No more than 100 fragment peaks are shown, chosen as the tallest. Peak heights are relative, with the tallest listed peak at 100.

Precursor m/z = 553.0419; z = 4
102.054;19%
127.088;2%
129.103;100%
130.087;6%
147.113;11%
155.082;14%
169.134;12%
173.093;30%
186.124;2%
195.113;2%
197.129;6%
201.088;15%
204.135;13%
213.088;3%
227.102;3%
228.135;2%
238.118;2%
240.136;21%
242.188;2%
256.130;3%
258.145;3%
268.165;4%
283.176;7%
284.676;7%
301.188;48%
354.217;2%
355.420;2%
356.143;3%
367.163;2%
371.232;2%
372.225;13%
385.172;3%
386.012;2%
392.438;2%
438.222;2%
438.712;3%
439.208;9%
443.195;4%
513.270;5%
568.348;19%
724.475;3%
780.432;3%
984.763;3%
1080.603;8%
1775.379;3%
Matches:
1) AEEKKPEETSPGTEKPVAPGK (confidence 90%)
Mods: none
Molecular formula: C95H157N25O35
Calculated monoisotopic mass: 2208.1274 Da
Mass error: +5.0 ppm
Explained intensity: 74%
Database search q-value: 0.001
Observed mass: 2208.138 Da
Ions assigned: y1-H2O = 129.103, y3 = 301.188, a2 = 173.093, y6 = 568.348, E immonium = 102.054, b2 = 201.088, y4 = 372.225, y2 = 204.135, y1 = 147.113, y11 = 1080.603, y3-H2O = 283.176, y6^2 = 284.676, y1-NH3 = 130.087, PGTEK internal = 513.270, PVA internal = 268.165, PGT internal = 256.130, PGTE internal = 385.172, PGT-H2O internal = 238.118, y2-H2O = 186.124, y4-H2O = 354.217

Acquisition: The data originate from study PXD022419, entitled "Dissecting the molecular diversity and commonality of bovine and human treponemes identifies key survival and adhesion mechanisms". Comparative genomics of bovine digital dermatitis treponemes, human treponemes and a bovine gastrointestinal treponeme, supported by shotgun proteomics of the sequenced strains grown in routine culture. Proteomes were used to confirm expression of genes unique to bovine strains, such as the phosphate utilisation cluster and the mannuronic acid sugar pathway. The sample: material: cell pellet. Enzyme used for proteolysis: trypsin. The peptides were measured on Q Exactive.